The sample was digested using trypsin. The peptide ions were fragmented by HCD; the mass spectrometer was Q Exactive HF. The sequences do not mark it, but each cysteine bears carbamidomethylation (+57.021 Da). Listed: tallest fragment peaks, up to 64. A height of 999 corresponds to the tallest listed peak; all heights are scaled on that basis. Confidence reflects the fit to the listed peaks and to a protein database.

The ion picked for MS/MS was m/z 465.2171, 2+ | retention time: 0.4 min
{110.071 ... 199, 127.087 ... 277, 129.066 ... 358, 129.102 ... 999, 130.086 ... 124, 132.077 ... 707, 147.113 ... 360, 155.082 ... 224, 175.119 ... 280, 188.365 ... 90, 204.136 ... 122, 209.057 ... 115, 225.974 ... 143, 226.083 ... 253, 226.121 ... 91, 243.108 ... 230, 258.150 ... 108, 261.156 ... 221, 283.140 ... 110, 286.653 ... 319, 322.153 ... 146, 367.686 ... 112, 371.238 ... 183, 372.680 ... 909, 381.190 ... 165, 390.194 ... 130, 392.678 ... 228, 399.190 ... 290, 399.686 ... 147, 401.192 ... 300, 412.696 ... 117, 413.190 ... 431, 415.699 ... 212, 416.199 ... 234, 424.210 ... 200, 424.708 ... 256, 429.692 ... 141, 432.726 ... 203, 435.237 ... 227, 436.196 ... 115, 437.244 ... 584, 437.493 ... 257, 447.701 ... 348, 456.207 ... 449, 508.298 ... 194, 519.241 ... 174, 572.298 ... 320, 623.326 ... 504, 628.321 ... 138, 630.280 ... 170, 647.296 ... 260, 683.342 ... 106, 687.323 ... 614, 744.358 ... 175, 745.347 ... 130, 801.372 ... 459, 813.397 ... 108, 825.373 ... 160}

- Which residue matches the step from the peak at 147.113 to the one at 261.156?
  That is a gap of 114.043, so it matches asparagine (N) (residue mass 114.043).

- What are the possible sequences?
  GAGPQEENK (90%)

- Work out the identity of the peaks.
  {"b2": 129.066, "y1-H2O": 129.102, "y1-NH3": 130.086, "y1": 147.113, "int. AGP": 226.121, "y2": 261.156, "b4": 283.140, "y6^2+": 372.680, "y3": 390.194, "y7-NH3^2+": 392.678, "y7^2+": 401.192, "precursor-H2O^2+": 456.207, "y4": 519.241, "y5-NH3": 630.280, "y5": 647.296, "y6": 744.358, "y7": 801.372}

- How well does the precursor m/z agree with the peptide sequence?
  A theoretical m/z of 465.2198 puts the error at -5.8 ppm.